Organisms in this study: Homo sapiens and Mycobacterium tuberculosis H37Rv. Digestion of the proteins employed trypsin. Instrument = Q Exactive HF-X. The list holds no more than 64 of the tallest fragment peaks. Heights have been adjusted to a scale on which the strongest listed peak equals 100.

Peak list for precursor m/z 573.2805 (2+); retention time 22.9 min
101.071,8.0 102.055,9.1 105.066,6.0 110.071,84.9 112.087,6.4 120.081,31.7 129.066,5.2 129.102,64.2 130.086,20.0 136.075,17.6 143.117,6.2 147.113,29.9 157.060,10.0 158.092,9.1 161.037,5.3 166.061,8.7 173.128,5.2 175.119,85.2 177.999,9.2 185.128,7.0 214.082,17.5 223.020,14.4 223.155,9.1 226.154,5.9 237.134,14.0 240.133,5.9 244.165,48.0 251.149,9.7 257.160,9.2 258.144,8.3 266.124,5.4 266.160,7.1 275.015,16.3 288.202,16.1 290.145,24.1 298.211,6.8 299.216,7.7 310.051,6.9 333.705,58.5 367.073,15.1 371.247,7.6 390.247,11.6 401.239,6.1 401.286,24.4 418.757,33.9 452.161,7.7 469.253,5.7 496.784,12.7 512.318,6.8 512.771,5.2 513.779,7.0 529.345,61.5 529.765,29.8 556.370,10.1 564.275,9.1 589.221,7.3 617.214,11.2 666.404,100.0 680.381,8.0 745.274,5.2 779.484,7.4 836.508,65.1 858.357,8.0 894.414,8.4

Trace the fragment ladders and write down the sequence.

Precursor neutral mass is 1144.546 Da (m/z 573.2805, charge state 2+).

y fragments, read from the C-terminus, starting with one water and one proton (19.018):
y1 175.119: +156.101 = R
y2 288.202: +113.083 = L/I
y3 401.286: +113.084 = L/I
y4 529.345: +128.059 = Q
y5 666.404: +137.059 = H
y6 779.484: +113.080 = L/I
y7 836.508: +57.024 = G
Taking the last y ion from MH+ leaves 309.05 = an open gap

The b ladder begins at 1.007 (a proton) and is read from the N-terminus:
b? 310.051: +309.044 = an open gap
b? 367.073: +57.022 = G
b? 617.214: +250.141 = a mass that would fit H + L/I
b? 745.274: +128.060 = Q
b? 858.357: +113.083 = L/I
MH+ minus water minus the last b ion: 269.19 = a mass that would fit L/I + R

Together the steps give [gap 309.044]GLHQLLR, with each open stretch written as its mass. Leu and Ile weigh the same, so both are written L.

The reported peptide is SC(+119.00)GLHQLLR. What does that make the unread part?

SC(+119.00) accounts for the 309.044 gap (calc. 309.045).
Total: 1144.548 Da calculated, 1144.546 Da from the precursor.

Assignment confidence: very likely, 90%
Fragment annotation:
666.404 → y5
175.119 → y1
110.071 → imm. H
836.508 → y7
529.345 → y4
333.705 → y5^2
418.757 → y7^2
529.765 → y8^2
401.286 → y3
288.202 → y2
367.073 → b3
390.247 → y6^2
617.214 → b5
251.149 → internal-LH
223.155 → internal-LH-CO
158.092 → y1-NH3
564.275 → parent-H2O^2
858.357 → b7
101.071 → imm. Q
779.484 → y6
589.221 → a5
310.051 → b2
512.318 → y4-NH3
112.087 → imm. R-NH3
266.124 → internal-HQ
745.274 → b6